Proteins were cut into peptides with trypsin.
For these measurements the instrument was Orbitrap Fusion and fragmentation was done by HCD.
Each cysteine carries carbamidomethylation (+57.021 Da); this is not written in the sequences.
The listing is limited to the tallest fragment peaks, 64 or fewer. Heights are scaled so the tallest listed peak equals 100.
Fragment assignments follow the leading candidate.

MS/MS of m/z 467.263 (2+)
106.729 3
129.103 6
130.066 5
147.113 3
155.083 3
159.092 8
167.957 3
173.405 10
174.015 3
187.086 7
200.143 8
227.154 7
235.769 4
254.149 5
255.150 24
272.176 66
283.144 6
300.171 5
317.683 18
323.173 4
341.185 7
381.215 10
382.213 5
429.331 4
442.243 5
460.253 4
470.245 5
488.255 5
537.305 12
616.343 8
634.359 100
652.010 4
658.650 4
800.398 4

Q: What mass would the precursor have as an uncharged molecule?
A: Result 932.511 Da; calc: (m/z − 1.00728) × 2.

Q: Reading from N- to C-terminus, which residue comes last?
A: Lysine, i.e. K.

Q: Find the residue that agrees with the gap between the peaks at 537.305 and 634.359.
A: Observed 97.054, residue mass 97.053, matched to proline (P).

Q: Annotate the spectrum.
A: y1 = 147.113; y3 = 381.215; y5 = 537.305; y6 = 634.359; y6(2+) = 317.683; b2 = 300.171; y1-H2O = 129.103; y6-H2O = 616.343; a2 = 272.176; PG internal = 155.083; PGV internal = 254.149; PGVS internal = 341.185; PGVSF internal = 488.255; immonium W = 159.092

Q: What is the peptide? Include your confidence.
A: WIPGVSFK [good, 95%]